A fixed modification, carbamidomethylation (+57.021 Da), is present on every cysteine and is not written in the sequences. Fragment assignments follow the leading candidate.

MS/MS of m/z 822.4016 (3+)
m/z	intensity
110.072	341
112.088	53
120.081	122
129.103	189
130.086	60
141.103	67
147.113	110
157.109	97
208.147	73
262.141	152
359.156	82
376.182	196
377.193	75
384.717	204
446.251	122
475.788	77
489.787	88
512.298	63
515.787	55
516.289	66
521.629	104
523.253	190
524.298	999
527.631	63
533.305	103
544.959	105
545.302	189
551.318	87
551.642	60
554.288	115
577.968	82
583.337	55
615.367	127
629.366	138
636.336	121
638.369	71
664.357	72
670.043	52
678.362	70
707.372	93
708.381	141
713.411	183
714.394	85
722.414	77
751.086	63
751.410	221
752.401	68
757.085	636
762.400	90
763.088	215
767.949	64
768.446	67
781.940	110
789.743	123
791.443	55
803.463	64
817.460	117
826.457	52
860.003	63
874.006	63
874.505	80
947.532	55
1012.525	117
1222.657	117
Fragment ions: y_1 +K 147.11 | y_2 +D 262.14 | y_3 +N 376.18 | y_4 +F 523.25 | y_5 +L 636.34 | y_6 +A 707.37 | y_9 +PAH 1012.53 | y_11 +PL 1222.66 | b_4 446.25 | y_1-H2O 129.10 | y_1-NH3 130.09 | y_3-NH3 359.16 | y_14-H3PO4++ 751.41 | b_7-H3PO4++ 384.72 | b_9-H3PO4++ 489.79 | b_12-H3PO4++ 678.36 | b_14-H3PO4++ 762.40 | parent-H3PO4+++ 789.74 | internal PAHA 377.19 | Imm-H 110.07 | Imm-R-NH3 112.09 | Imm-F 120.08
Putative IDs:
1. RFAAPS[Phospho]RPLS[Phospho]PLPAHALFNDK | 0.99
Calculated monoisotopic mass: 2464.1818 Da
Error: +0.5 ppm
Cleavages seen: 9 of 20
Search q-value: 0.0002
Measured neutral mass: 2464.183 Da

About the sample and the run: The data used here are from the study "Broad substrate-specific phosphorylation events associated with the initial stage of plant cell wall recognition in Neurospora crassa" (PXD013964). Species of origin: Neurospora crassa. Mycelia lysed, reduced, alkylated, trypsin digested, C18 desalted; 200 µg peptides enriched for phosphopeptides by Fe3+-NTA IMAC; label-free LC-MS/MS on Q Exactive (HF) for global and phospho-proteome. Sample details: strain: FGSC 2489; genotype: wild type; medium: Vogel's salts, pre-grown on 2% sucrose; treatment: D-xylose; dose: 2 mM; time: 2 minute; extract: IMAC phosphopeptide enrichment. The digestion used trypsin.